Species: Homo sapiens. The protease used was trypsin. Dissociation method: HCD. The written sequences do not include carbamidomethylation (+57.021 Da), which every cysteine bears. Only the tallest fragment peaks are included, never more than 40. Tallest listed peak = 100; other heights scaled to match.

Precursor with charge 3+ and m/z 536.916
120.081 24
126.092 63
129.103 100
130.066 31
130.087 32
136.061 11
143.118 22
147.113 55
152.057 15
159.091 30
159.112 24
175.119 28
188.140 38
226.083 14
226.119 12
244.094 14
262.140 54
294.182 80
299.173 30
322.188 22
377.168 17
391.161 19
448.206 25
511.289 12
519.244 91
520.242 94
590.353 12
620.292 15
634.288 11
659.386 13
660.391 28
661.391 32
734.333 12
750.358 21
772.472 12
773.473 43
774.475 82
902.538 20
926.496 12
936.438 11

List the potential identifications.
KLGEM(ox)WNNTAADDK - 0.99

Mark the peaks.
y(1) 147.113, y(2) 262.140, y(3) 377.168, y(4) 448.206, y(5) 519.244, y(6) 620.292, y(7) 734.333, y(1)-H2O 129.103, y(1)-NH3 130.087, b(5)-CH4SO 511.289, Imm-W 159.091

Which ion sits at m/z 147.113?
mz=147.113; ion=y(1); description=the last residue (K), charge 1+